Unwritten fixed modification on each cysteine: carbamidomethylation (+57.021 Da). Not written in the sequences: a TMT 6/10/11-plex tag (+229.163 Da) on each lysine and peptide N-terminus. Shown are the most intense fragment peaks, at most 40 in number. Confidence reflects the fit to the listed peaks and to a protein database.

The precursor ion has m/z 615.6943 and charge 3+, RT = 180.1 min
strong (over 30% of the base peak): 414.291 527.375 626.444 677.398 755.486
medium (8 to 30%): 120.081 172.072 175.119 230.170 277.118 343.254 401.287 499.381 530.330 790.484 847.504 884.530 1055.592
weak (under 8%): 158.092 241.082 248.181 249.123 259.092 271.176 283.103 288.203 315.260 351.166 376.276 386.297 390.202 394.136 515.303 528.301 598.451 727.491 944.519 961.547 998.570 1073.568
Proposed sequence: LALVEENGIFELLR
Confidence: high, 99%
Mods: only the fixed ones
Molecular formula: C82[13C]4H142N19[15N]O24
Monoisotopic mass: 1844.0610 Da
Backbone bonds with an ion: 13 of 13
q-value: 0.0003
Protein match: Plakophilin-3 (PKP3, Q9Y446)
Position in protein: 397-410
Species: Homo sapiens
Neutral mass: 1844.061 Da
Residues the ladder does not order: none
Annotation: Imm-F (120.081), y(1)-NH3 (158.092), NG internal (172.072), y(1) (175.119), intact tag (230.170), EE-H2O internal (241.082), FE-CO internal (249.123), EE internal (259.092), y(2)-NH3 (271.176), FE internal (277.118), y(2) (288.203), a(1) (315.260), b(1) (343.254), a(2) (386.297), IFE internal (390.202), y(3) (401.287), b(2) (414.291), a(3) (499.381), b(3) (527.375), y(4) (530.330), a(4) (598.451), b(4) (626.444), y(5) (677.398), a(5) (727.491), b(5) (755.486), y(6) (790.484), y(7) (847.504), b(6) (884.530), y(8)-NH3 (944.519), y(8) (961.547), b(7) (998.570), b(8) (1055.592), y(9)-NH3 (1073.568)

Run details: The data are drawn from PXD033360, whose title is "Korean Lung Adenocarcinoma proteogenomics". The sample was prepared from Homo sapiens. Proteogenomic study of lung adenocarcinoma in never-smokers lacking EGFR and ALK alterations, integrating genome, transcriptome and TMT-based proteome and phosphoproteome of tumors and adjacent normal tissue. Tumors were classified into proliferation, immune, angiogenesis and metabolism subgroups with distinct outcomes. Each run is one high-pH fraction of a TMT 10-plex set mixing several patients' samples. Proteins were cut into peptides with trypsin. The measurements used Q Exactive as the mass spectrometer and HCD for fragmentation.